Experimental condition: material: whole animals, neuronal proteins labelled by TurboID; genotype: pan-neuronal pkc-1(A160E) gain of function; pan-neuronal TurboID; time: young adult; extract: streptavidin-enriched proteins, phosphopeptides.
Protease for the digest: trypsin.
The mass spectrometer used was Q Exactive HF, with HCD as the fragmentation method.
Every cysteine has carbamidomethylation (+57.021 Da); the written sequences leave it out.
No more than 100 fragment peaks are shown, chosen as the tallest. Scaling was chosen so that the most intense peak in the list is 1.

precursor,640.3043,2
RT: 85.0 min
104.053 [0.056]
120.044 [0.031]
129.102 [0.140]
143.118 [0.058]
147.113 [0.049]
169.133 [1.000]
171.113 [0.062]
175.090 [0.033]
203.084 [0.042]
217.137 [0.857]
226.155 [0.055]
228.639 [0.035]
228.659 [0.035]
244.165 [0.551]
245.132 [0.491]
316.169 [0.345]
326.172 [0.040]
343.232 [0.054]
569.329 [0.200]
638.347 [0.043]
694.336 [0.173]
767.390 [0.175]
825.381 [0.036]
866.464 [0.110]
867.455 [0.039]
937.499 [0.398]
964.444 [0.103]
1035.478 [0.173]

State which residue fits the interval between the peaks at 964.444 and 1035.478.
Subtraction gives 71.034, which matches the residue mass of alanine (A) (71.037).

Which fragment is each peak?
- y1, 147.113
- y2, 244.165
- y3, 343.232
- y5, 569.329
- y8, 964.444
- y9, 1035.478
- b2, 245.132
- b3, 316.169
- y1-H2O, 129.102
- y2-H2O, 226.155
- y6-H3PO4, 638.347
- y7-H3PO4, 767.390
- y8-H3PO4, 866.464
- y9-H3PO4, 937.499
- a2, 217.137
- internal AV-CO, 143.118
- internal AV, 171.113
- internal MA-CO, 175.090
- internal MA, 203.084
- internal PEV, 326.172
- Imm-M, 104.053

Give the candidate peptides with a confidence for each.
LMAVES(+79.97)PEVPK (0.99)

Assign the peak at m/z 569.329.
Assignment for m/z 569.329: y5, i.e. the last 5 residues (PEVPK), charge 1+.

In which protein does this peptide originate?
Moesin/ezrin/radixin homolog 1 (frm-1, G5EEG8), residues 897 to 907.

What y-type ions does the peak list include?
y1, y2, y3, y5, y8 and y9.

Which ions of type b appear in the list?
b2 and b3.